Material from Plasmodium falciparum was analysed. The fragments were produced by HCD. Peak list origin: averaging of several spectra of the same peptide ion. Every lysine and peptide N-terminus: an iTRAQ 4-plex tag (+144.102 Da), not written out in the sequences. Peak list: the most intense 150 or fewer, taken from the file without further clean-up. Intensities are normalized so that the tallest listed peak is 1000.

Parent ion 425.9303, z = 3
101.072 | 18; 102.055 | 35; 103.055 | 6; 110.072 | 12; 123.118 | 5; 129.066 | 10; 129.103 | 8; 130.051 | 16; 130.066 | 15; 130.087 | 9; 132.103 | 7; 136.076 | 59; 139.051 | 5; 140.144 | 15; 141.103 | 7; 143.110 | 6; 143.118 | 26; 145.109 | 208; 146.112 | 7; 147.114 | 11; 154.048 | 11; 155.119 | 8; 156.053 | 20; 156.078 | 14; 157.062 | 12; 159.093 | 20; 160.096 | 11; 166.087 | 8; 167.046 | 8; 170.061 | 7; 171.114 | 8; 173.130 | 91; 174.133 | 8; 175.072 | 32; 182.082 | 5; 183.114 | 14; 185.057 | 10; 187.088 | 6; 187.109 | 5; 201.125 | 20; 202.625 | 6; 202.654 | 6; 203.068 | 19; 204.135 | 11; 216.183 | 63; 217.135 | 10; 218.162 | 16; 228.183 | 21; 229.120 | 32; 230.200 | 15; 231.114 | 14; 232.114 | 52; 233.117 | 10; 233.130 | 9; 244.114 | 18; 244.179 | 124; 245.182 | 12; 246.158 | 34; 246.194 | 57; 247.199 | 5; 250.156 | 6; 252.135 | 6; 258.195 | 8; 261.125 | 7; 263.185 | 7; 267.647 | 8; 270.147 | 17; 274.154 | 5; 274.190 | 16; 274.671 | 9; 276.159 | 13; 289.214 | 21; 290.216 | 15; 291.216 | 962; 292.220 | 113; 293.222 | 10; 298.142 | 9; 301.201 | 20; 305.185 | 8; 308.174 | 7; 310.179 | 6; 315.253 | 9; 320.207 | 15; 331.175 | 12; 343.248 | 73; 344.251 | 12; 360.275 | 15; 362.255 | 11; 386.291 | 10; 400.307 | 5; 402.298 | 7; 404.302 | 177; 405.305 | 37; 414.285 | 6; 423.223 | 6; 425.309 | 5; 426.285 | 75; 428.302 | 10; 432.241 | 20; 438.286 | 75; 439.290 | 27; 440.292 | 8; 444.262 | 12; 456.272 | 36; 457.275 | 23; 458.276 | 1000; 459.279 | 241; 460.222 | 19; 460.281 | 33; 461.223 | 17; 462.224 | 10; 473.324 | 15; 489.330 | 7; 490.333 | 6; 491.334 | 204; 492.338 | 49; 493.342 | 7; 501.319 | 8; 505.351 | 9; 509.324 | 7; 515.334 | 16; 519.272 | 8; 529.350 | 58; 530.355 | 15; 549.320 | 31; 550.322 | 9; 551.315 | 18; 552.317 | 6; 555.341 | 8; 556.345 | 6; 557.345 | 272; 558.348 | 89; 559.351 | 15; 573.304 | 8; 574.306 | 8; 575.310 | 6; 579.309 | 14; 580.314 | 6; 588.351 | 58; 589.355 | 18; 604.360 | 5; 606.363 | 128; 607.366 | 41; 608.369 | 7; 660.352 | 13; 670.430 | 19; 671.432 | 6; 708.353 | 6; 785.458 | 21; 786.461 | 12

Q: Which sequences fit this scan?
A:
1. VVDVLDSIK	99%

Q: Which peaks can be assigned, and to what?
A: 291.216: y1; 404.302: y2; 202.654: y2++; 491.334: y3; 606.363: y4; 244.179: b1; 343.248: b2; 458.276: b3; 557.345: b4; 670.430: b5; 785.458: b6; 274.190: y1-NH3; 386.291: y2-H2O; 473.324: y3-H2O; 588.351: y4-H2O; 216.183: a1; 315.253: a2; 529.350: a4; 173.130: int(SI-CO); 175.072: int(DS-CO); 183.114: int(SI-H2O); 185.057: int(DS-H2O); 201.125: int(SI); 203.068: int(DS); 229.120: int(LD); 145.109: whole tag; 146.112: whole tag 13C; 174.133: int(SI-CO) 13C; 245.182: b1 13C; 292.220: y1 13C; 293.222: y1 13C2; 344.251: b2 13C; 405.305: y2 13C; 459.279: b3 13C; 460.281: b3 13C2; 492.338: y3 13C; 493.342: y3 13C2; 530.355: a4 13C; 558.348: b4 13C; 559.351: b4 13C2; 589.355: y4-H2O 13C; 607.366: y4 13C; 608.369: y4 13C2; 671.432: b5 13C; 786.461: b6 13C